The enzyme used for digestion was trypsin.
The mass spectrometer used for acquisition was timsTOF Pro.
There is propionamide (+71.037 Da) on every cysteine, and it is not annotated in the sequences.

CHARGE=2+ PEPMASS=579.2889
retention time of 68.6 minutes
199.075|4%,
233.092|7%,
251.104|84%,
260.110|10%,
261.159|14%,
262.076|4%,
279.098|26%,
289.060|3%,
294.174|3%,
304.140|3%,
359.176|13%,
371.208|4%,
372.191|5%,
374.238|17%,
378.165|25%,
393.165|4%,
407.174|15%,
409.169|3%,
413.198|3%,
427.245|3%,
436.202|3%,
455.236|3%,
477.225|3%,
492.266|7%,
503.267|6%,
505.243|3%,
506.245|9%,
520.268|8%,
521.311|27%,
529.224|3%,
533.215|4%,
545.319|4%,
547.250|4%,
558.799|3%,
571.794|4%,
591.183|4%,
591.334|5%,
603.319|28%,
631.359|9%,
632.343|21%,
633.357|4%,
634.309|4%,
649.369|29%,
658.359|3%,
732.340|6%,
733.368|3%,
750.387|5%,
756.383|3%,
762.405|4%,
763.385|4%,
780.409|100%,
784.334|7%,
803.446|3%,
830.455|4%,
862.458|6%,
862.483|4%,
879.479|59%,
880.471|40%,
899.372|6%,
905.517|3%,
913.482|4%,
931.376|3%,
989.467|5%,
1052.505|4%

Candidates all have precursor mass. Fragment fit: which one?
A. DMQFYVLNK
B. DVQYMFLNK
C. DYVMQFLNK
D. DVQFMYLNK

C = DYVMQFLNK.

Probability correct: 0.99
Assignments: 251.10 a2; 261.16 y2; 279.10 b2; 359.18 int. VMQ; 374.24 y3; 378.17 b3; 407.17 int. MQF; 506.25 int. VMQF; 521.31 y4; 632.34 y5-NH3; 649.37 y5; 763.39 y6-NH3; 780.41 y6; 784.33 b6; 862.46 y7-NH3; 879.48 y7